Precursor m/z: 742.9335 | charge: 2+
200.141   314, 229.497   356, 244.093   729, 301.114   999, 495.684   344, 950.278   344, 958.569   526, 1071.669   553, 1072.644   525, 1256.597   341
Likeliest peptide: DQGIIMLNNIILK
Certainty: highly likely, 90%
Runners-up: none
PTMs: none
Order taken from the database: D1-Q2, M6-K13
Identified fragments: y8 (958.57), y9 (1071.67), b2 (244.09), b3 (301.11)

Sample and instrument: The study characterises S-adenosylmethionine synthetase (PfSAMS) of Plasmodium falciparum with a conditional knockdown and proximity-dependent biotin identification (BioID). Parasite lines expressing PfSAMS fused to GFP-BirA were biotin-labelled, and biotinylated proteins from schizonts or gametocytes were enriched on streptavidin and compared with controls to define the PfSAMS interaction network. Conditions of this sample: organism: Plasmodium falciparum; strain: NF54; extract: streptavidin pull-down of biotinylated proteins; method: nanoLC-MS/MS Orbitrap Exploris 480 DDA positive mode. The digest was prepared with trypsin. The experiment used HCD for fragmentation.